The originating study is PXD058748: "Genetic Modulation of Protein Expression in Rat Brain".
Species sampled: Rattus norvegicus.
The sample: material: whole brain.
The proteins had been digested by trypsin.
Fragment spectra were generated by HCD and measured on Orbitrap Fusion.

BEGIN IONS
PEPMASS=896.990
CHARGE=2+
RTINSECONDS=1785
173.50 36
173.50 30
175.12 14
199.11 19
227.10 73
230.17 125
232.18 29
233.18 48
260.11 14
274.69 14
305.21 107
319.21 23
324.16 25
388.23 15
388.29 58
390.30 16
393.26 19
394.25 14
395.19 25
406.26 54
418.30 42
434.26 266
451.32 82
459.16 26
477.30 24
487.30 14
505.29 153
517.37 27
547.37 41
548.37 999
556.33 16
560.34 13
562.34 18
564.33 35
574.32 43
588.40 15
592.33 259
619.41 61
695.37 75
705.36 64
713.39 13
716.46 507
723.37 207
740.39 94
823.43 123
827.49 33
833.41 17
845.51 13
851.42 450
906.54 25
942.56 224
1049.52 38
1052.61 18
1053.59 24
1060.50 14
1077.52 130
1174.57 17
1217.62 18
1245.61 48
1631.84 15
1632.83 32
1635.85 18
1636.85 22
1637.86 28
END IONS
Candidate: [+304.2071]-EASMQPEPAPK[+304.2071] (confidence 0.99)
PTMs: a TMTpro tag on the N-terminus and a TMTpro tag on K11
Theoretical neutral mass: 1791.9686 Da
Intensity explained: 82%
Bond coverage: 10 of 10
Source protein: Inter-alpha-trypsin inhibitor heavy chain 5 (Itih5, M0RAR2)
Protein's organism: Rattus norvegicus
Observed mass: 1791.965 Da
Interpreted peaks:
- int. PE-CO, 199.11
- int. PE, 227.10
- int. MQ, 260.11
- tag ion, 305.21
- int. PEP, 324.16
- int. PEPA, 395.19
- a_1, 406.26
- b_1, 434.26
- y_1, 451.32
- a_2, 477.30
- b_2, 505.29
- y_2, 548.37
- a_3, 564.33
- b_3-H2O, 574.32
- b_3, 592.33
- y_3, 619.41
- a_4, 695.37
- b_4-H2O, 705.36
- y_4, 716.46
- b_4, 723.37
- a_5, 823.43
- y_5-H2O, 827.49
- b_5-H2O, 833.41
- y_5, 845.51
- b_5, 851.42
- y_6, 942.56
- a_7, 1049.52
- y_7-H2O, 1052.61
- y_7-NH3, 1053.59
- b_7-NH3, 1060.50
- b_7, 1077.52
- b_8, 1174.57
- a_9, 1217.62
- b_9, 1245.61